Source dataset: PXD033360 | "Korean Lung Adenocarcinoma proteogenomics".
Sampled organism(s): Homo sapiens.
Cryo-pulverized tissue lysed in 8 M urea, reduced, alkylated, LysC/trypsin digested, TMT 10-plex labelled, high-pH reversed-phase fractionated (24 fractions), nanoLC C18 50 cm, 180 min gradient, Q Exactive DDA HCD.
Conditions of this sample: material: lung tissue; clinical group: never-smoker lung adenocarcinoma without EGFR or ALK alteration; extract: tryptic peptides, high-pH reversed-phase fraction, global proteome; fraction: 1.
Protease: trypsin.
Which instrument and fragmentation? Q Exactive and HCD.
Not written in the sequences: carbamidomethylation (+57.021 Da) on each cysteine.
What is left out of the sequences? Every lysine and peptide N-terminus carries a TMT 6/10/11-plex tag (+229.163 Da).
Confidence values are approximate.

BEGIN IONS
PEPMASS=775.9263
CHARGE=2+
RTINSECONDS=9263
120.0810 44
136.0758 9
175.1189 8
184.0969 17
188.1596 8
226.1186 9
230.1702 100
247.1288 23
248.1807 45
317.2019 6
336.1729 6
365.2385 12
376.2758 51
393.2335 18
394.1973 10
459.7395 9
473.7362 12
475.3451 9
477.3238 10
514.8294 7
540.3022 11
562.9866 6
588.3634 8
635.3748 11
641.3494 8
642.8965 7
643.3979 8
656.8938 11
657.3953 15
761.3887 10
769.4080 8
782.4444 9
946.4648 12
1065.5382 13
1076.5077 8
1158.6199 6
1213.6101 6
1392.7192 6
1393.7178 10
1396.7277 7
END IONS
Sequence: YFTQFCVK
Confidence: 99%
Modifications: only the fixed ones; Molecular formula: C68[13C]8H113N13[15N]2O17S; Monoisotopic mass: 1549.8369 Da; Precursor error: +0.8 ppm; Cleavages seen: 7 of 7; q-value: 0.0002; Source protein: Vacuolar protein sorting-associated protein 53 homolog (VPS53, Q5VIR6); Position in protein: 662-669; Measured neutral mass: 1549.838 Da; Residues the ladder does not order: none
Fragment ions: 120.08 -> imm. F, 136.08 -> imm. Y, 230.17 -> cleaved tag, 365.24 -> a1, 376.28 -> y1, 393.23 -> b1, 475.35 -> y2, 540.30 -> b2, 635.37 -> y3, 641.35 -> b3, 769.41 -> b4, 782.44 -> y4, 1076.51 -> b6, 1158.62 -> y7